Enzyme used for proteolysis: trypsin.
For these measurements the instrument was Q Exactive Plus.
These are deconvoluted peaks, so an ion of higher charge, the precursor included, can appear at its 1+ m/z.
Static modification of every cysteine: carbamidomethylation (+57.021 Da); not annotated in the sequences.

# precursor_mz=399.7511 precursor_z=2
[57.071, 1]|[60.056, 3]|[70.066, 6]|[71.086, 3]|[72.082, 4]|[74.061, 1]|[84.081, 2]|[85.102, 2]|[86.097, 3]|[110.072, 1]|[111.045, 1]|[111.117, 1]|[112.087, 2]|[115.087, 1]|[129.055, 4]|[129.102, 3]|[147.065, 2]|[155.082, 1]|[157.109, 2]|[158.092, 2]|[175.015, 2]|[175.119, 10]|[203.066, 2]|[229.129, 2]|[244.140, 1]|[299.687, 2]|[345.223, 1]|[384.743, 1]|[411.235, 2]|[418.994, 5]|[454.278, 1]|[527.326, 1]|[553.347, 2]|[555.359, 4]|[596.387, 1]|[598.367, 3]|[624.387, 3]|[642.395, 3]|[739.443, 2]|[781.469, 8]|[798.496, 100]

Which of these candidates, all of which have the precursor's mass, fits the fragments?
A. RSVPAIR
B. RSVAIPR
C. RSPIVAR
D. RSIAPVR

Answer: C
Match counts for b and y ions: 5 for A, 6 for B, 8 for C and 5 for D.

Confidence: 98%
Assigned peaks: 175.119 is y1, 345.223 is y3, 555.359 is y5, 642.395 is y6, 244.140 is b2, 454.278 is b4, 553.347 is b5, 624.387 is b6, 157.109 is y1-H2O, 158.092 is y1-NH3, 229.129 is y2-NH3, 596.387 is a6, 798.496 is prec, 70.066 is immonium P, 72.082 is immonium V, 86.097 is immonium L/I, 112.087 is immonium R-NH3